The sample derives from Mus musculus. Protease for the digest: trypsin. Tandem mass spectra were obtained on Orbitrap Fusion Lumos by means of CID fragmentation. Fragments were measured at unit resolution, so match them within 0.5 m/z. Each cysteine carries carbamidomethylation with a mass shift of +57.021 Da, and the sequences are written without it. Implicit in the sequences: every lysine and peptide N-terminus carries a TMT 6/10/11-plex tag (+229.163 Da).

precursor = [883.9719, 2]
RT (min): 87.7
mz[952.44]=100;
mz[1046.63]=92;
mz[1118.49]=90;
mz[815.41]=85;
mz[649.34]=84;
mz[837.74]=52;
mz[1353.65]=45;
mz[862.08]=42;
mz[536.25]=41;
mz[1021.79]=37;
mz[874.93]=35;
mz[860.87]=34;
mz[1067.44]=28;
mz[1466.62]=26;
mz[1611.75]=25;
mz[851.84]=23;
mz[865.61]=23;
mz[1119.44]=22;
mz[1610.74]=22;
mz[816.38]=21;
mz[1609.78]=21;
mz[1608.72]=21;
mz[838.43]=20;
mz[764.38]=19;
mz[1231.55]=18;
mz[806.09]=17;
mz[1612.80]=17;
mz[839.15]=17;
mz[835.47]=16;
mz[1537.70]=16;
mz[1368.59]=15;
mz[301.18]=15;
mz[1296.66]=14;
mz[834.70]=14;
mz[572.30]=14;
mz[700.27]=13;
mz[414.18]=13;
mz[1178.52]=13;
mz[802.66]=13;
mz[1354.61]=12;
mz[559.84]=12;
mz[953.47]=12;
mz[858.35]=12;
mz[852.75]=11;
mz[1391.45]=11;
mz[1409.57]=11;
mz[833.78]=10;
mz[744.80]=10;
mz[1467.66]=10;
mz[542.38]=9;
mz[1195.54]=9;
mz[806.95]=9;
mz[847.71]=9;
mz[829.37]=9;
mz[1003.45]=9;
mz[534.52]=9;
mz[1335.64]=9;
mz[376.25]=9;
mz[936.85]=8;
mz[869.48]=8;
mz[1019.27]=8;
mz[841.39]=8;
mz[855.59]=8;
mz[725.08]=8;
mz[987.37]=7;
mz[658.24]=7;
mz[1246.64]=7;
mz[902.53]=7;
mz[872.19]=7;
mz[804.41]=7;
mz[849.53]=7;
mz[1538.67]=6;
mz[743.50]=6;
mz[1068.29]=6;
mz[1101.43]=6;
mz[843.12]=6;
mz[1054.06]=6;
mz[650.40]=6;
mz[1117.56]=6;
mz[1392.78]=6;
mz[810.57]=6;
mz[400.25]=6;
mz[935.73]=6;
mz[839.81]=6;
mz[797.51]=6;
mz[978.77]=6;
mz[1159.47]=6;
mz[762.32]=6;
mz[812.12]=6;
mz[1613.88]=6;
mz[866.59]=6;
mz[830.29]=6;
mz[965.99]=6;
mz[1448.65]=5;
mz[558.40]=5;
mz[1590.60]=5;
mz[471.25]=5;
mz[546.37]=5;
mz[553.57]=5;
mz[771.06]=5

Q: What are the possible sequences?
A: ALGTQDSTDICK (confidence 99%)

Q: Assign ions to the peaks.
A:
b1 301.18
y1 376.25
b2 414.18
b3 471.25
y2 536.25
b4 572.30
y3 649.34
y3 isotope 650.40
b5 700.27
y4 764.38
b6-H2O 797.51
b6 815.41
b6 isotope 816.38
p-H2O++ 874.93
b7 902.53
y6 952.44
y6 isotope 953.47
b8 1003.45
y7 1067.44
y7 isotope 1068.29
b9-NH3 1101.43
b9 1118.49
b9 isotope 1119.44
y8-NH3 1178.52
y8 1195.54
b10 1231.55
y9 1296.66
y10-H2O 1335.64
y10 1353.65
y10 isotope 1354.61
y11-H2O 1448.65
y11 1466.62
y11 isotope 1467.66